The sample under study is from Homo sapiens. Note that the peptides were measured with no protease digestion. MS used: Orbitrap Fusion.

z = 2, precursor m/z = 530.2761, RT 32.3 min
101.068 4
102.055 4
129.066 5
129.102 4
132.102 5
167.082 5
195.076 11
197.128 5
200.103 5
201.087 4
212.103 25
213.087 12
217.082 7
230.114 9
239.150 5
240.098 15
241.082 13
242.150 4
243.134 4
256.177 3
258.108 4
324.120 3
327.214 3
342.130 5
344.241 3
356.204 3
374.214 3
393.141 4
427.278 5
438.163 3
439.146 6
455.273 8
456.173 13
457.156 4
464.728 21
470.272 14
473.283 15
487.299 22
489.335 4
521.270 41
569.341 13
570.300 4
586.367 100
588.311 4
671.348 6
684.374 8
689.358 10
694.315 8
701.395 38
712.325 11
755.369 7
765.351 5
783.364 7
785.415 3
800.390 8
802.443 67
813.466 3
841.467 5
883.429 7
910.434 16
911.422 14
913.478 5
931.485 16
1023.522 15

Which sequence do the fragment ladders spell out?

Since the precursor at m/z 530.2761 has charge 2+, its neutral mass is 1058.538 Da.

y series read C-terminus first; origin at water plus a proton (19.018):
y1 132.102: +113.084 = L/I
y? 487.299: +355.197 = a stretch that the mass alone does not identify
y? 586.367: +99.068 = V
y? 701.395: +115.028 = D
y? 802.443: +101.048 = T
y? 931.485: +129.042 = E
Difference between MH+ and the last y ion: 128.06 = Q

From the N-terminus, the b series, with one proton (1.007) as its origin:
b2 258.108: +257.101 = maybe A + W, or E + Q; order not shown
b? 800.390: +542.282 = a stretch that the mass alone does not identify
The last b ion falls 241.14 short of MH+ minus water, which corresponds to maybe L/I + Q; order not shown

The complement of y 487.299 lies 227.14 from b 800.390: maybe A + R, or L/I + N, or Q + V; order not shown
The complement of y 132.102 lies 128.06 from b 800.390: Q

Reading, N- to C-terminus: QETDV[227.14 Da]QL (unresolved stretches are given as masses). L is written for L/I.

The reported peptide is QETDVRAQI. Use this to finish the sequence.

227.14 = RA (calculated 227.138)
Total: 1058.536 Da calculated, 1058.538 Da from the precursor.

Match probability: 0.99
Explained peaks:
m/z 586.37: y5
m/z 802.44: y7
m/z 521.27: precursor-H2O++
m/z 701.40: y6
m/z 487.30: y4
m/z 464.73: b8++
m/z 910.43: b8-H2O
m/z 931.49: y8
m/z 240.10: b2-H2O
m/z 911.42: b8-NH3
m/z 470.27: y4-NH3
m/z 456.17: b4-H2O
m/z 569.34: y5-NH3
m/z 241.08: b2-NH3
m/z 712.33: b6-NH3
m/z 230.11: a2
m/z 455.27: internal VRAQ
m/z 800.39: b7
m/z 684.37: y6-NH3
m/z 783.36: b7-NH3
m/z 217.08: internal TD
m/z 132.10: y1
m/z 200.10: internal AQ
m/z 342.13: b3-NH3
m/z 913.48: y8-H2O
m/z 457.16: b4-NH3
m/z 258.11: b2
m/z 243.13: y2-NH3
m/z 102.06: E immonium
m/z 242.15: y2-H2O
m/z 785.42: y7-NH3
m/z 256.18: internal VR
m/z 356.20: internal RAQ
m/z 327.21: internal VRA